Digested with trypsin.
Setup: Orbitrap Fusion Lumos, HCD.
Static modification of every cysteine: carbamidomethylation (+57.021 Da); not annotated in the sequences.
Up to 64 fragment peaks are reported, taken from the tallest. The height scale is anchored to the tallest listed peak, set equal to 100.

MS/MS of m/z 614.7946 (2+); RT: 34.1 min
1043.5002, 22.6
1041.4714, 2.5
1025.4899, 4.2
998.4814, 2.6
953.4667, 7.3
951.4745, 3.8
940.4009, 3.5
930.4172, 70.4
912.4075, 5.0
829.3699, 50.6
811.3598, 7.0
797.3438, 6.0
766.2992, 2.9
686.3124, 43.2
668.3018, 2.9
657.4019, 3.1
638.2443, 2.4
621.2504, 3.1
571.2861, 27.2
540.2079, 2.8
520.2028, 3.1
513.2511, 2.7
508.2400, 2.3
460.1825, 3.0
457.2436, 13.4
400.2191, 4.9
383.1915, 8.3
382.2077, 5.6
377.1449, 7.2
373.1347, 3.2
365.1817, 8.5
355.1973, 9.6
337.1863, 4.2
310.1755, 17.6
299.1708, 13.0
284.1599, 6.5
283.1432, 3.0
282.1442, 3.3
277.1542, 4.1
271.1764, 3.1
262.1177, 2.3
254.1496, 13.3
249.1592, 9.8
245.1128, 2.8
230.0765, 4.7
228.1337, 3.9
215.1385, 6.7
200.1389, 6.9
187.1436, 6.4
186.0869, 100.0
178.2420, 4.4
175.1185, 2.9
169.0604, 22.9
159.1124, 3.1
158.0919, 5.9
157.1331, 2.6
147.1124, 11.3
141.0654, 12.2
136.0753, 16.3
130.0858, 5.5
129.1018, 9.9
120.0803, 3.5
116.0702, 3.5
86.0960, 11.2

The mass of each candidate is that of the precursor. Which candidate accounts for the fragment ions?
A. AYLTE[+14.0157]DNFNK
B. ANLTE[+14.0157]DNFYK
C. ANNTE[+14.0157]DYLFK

Option B. Matched b and y ions by option: 1 for A, 11 for B and 3 for C.

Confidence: strong, 90%
Fragment assignments: 186.0869 is b(2), 930.4172 is y(7), 829.3699 is y(6), 686.3124 is y(5), 571.2861 is y(4), 169.0604 is b(2)-NH3, 1043.5002 is y(8), 310.1755 is y(2), 136.0753 is imm(Y), 457.2436 is y(3), 299.1708 is b(3), 147.1124 is y(1), 86.0960 is imm(L/I), 129.1018 is y(1)-H2O, 383.1915 is b(4)-NH3, 377.1449 is internal DNF, 811.3598 is y(6)-H2O, 200.1389 is internal NL-CO, 215.1385 is internal LT, 187.1436 is internal LT-CO, 158.0919 is a(2), 382.2077 is b(4)-H2O, 130.0858 is y(1)-NH3, 912.4075 is y(7)-H2O, 400.2191 is b(4), 230.0765 is internal DN, 1025.4899 is y(8)-H2O, 228.1337 is internal NL, 120.0803 is imm(F), 282.1442 is b(3)-NH3, 373.1347 is internal E[+14.0157]DN, 520.2028 is internal E[+14.0157]DNF, 271.1764 is a(3), 668.3018 is y(5)-H2O, 540.2079 is internal DNFY, 245.1128 is internal TE[+14.0157], 513.2511 is y(8)-H2O++, 262.1177 is internal NF